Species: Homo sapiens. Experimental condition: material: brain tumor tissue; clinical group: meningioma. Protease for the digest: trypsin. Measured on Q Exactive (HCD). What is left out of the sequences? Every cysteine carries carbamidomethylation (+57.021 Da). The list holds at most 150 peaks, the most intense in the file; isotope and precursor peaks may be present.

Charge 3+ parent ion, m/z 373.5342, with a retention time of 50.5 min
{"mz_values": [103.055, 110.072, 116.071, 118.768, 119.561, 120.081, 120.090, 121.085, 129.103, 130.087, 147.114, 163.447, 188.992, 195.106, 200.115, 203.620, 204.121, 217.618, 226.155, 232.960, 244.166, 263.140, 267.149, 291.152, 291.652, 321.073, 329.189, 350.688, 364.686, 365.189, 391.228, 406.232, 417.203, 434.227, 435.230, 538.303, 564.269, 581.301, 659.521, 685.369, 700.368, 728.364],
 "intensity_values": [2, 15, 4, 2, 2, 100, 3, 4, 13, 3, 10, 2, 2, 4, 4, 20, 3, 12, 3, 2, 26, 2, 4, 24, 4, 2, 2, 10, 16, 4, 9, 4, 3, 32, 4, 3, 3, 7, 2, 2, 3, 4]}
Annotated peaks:
147.114  y1 +K
244.166  y2 +P
538.303  y4 +FF
685.369  y5 +F
200.115  b1 +(+43.01)-R
434.227  b3 +PH
217.618  b3 2+
581.301  b4 +F
291.152  b4 2+
728.364  b5 +F
364.686  b5 2+
129.103  y1-H2O
130.087  y1-NH3
226.155  y2-H2O
417.203  b3-NH3
564.269  b4-NH3
406.232  a3
700.368  a5
110.072  H immonium
120.081  F immonium
121.085  F immonium isotope
291.652  b4 2+ isotope
365.189  b5 2+ isotope
435.230  b3 isotope
Candidate: (+43.01)-RPHFFFPK
Reliability: good
Runners-up: none close
Modified residues: carbamylation on the N-terminus | Precursor mass error: -1.2 ppm | Share of listed intensity explained: 80% | Cleavages seen: 6 of 7 | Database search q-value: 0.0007 | Organism: Homo sapiens | Stretches of unproven order: P2-H3